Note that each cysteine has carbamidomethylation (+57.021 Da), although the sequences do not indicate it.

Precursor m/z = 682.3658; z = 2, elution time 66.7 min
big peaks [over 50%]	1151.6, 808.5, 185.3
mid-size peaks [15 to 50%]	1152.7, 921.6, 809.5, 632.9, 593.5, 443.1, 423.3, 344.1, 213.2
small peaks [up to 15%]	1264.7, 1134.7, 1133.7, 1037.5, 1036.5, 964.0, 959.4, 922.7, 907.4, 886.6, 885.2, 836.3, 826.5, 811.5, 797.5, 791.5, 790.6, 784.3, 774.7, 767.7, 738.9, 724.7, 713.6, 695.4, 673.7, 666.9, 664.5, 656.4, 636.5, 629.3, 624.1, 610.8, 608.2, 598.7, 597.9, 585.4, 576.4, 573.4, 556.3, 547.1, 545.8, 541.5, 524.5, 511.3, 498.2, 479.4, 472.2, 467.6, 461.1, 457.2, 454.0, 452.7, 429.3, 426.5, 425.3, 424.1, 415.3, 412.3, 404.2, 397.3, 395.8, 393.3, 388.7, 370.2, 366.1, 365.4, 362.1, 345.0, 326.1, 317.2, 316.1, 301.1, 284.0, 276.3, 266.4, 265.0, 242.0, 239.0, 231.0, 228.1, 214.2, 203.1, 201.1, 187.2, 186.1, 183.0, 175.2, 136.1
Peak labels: y1 = 175.2, a2 = 185.3, b2 = 213.2, y2 = 276.3, a4 = 415.3, y3 = 423.3, y3 iso1 = 424.1, b4 = 443.1, b5 = 556.3, y5 = 593.5, y11^2+ = 632.9, a6 = 656.4, y7 = 808.5, y7 iso1 = 809.5, b8-17 = 811.5, y8 = 921.6, y8 iso1 = 922.7, y9 = 1036.5, y9 iso1 = 1037.5, y10 = 1151.6, y10 iso1 = 1152.7, y11 = 1264.7
What it could be:
#1 VLN(+0.98)DIQSGIFTR (high, 98%)
Modified residues: deamidation on N3
Elemental formula: C60H98N16O20
Calculated monoisotopic mass: 1362.7143 Da
Mass error: +2.0 ppm
Matched intensity: 57%
Bonds covered: 9 of 11
Organism: Methylorubrum extorquens
Order not fixed by the main ion series: Q6-S7, G8-I9

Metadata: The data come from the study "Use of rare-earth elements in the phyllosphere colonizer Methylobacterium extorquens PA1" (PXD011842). Species of origin: Methylorubrum extorquens PA1. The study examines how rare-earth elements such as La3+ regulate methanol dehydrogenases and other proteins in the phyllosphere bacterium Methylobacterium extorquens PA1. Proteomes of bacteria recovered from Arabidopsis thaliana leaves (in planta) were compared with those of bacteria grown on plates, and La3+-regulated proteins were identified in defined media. Recorded for this sample: strain: PA1; material: bacterial cells. Digestion was done with trypsin. Peptides were fragmented with HCD and the spectra were recorded on Orbitrap Fusion. Fragment m/z values are accurate only to about 0.5.